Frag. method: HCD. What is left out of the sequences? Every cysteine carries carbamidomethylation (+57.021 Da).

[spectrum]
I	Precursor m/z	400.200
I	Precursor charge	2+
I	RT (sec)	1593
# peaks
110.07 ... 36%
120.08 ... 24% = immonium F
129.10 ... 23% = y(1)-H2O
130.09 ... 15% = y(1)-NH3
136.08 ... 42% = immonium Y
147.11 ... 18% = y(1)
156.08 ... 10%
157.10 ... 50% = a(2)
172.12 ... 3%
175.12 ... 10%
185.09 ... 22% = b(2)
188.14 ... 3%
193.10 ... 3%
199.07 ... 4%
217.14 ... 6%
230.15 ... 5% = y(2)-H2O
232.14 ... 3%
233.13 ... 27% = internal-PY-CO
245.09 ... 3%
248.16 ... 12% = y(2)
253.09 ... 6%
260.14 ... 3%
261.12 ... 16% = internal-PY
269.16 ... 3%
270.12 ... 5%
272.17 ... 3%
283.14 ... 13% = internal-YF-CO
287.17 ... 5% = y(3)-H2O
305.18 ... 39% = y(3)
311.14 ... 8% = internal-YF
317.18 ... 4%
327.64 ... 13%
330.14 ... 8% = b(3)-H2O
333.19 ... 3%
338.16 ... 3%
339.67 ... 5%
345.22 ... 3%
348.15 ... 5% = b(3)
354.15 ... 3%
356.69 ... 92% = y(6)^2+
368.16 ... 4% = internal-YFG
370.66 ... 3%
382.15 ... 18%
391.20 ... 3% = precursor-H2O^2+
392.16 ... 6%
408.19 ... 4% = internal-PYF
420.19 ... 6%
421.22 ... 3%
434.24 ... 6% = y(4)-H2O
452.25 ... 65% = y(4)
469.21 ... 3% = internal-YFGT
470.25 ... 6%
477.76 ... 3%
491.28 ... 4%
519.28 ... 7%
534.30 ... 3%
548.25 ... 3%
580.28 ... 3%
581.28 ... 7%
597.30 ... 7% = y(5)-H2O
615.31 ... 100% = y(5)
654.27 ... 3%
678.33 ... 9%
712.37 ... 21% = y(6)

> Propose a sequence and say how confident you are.
1. SPYFGTK [90%]

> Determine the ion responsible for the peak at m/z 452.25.
It is y(4) at m/z 452.25: the last 4 residues (FGTK), charge 1+.